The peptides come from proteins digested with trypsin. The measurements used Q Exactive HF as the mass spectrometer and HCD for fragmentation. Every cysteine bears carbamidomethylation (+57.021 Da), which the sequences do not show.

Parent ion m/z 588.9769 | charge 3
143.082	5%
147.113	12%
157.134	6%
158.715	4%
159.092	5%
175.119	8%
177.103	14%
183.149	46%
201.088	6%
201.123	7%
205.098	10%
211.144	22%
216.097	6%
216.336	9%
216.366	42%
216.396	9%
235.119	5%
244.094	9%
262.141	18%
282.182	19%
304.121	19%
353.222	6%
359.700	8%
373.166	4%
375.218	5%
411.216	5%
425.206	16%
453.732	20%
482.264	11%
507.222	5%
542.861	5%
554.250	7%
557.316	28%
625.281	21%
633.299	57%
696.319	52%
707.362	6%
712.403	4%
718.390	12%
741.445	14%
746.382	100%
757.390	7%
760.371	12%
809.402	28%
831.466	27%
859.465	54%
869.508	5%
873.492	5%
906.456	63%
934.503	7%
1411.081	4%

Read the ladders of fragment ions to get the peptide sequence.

The precursor at m/z 588.9769 with charge 3+ has a neutral mass of 1763.909 Da.

y series, read from the C-terminus, beginning at water plus a proton (19.018):
y1 147.113: +128.095 = K
y2 262.141: +115.028 = D
y3 425.206: +163.065 = Y
y4 554.250: +129.044 = E
y5 625.281: +71.031 = A
y6 696.319: +71.038 = A
y7 809.402: +113.083 = L/I
y8 906.456: +97.054 = P
From the final y ion to the full peptide (MH+): 858.46 = a gap that this step does not resolve

b series | from N-terminus | start H+ (1.007):
b(n) 375.218: +374.211 = a gap that this step does not resolve
b(n) 633.299: +258.081 = perhaps E + E
b(n) 746.382: +113.083 = L/I
b(n) 859.465: +113.083 = L/I

Together the steps give {374.211}{258.081}LLPLAAEYDK, with each open stretch written as its mass. Leu and Ile weigh the same, so both are written L.

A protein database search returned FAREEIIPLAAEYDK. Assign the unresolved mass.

- FAR: calculated 374.207, observed 374.211
- EE: calculated 258.085, observed 258.081
The peptide's calculated mass is 1763.909 Da.

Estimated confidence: confident
Peaks accounted for: b6 (746.38), y8 (906.46), b5 (633.30), b7 (859.47), y6 (696.32), IP-CO internal (183.15), y7 (809.40), a7 (831.47), IP internal (211.14), y5 (625.28), y8++ (453.73), PLA internal (282.18), y2 (262.14), y3 (425.21), a6 (718.39), y1 (147.11), PLAAE internal (482.26), y4 (554.25), AE internal (201.09), AA internal (143.08), b3 (375.22)